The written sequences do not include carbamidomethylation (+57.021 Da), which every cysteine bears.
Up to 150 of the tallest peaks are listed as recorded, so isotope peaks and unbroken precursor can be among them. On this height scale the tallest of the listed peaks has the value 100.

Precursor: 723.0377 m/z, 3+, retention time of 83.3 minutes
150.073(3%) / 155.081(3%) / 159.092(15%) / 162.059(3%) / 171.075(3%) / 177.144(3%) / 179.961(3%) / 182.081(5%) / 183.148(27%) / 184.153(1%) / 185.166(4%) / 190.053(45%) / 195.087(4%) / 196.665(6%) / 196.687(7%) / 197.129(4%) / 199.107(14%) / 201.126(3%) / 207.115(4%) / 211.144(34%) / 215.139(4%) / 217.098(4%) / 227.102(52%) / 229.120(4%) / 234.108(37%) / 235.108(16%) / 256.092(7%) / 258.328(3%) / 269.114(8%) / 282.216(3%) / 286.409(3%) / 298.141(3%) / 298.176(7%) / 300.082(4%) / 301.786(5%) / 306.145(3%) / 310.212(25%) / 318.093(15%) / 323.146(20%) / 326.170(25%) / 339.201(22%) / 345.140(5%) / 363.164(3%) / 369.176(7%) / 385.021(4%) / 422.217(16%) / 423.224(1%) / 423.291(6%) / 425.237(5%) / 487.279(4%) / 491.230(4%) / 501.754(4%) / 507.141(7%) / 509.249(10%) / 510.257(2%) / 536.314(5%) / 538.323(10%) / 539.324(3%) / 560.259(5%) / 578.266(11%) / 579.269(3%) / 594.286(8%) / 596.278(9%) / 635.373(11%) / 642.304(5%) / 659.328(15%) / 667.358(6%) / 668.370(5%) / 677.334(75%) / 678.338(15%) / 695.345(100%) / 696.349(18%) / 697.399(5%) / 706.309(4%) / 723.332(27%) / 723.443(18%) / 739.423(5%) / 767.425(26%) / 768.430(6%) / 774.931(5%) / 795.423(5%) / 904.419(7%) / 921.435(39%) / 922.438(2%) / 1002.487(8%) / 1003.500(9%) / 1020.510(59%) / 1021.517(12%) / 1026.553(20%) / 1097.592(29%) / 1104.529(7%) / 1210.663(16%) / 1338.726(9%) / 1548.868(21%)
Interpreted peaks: 234.108: y3 | 195.087: b2 | 323.146: b3 | 422.217: b4 | 509.249: b5 | 596.278: b6 | 695.345: b7 | 921.435: b9 | 1020.510: b10 | 363.164: y4-H2O | 491.230: b5-H2O | 578.266: b6-H2O | 677.334: b7-H2O | 904.419: b9-NH3 | 501.754: b10-H2O^2+ | 306.145: internal AFS | 310.212: internal VPL | 326.170: internal VPE | 345.140: internal DSAA | 423.224: internal PEVP | 425.237: internal VPEV | 538.323: internal PLVID | 635.373: internal PEVPLV | 510.257: b5 M+1 | 539.324: internal PLVID M+1 | 579.269: b6-H2O M+1 | 678.338: b7-H2O M+1 | 696.349: b7 M+1 | 922.438: b9 M+1 | 1021.517: b10 M+1
Ranking:
* GHQVSSVPEVPLVIDSAAFSGA [0.90]
Calculated mass: 2166.0957 Da; Precursor mass error: -2.0 ppm; Explained intensity: 45%; Protein: Large ribosomal subunit protein uL4 C-terminal domain-containing protein (SMACR_02606, A0A8S9A057); Protein's organism: Sordaria macrospora; Precursor neutral mass: 2166.091 Da; Specificity: one end was not made by the enzyme

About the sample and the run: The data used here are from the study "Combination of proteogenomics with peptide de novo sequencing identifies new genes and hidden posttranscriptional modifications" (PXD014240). The sample under study is from Sordaria macrospora. Recorded for this sample: strain: R19027 (wild type); genotype: wild type; genome: PRJNA391581; material: mycelium; time: 7 days; medium: BMM liquid medium; method: trypsin digestion, pH 8. Digestion of the proteins employed trypsin.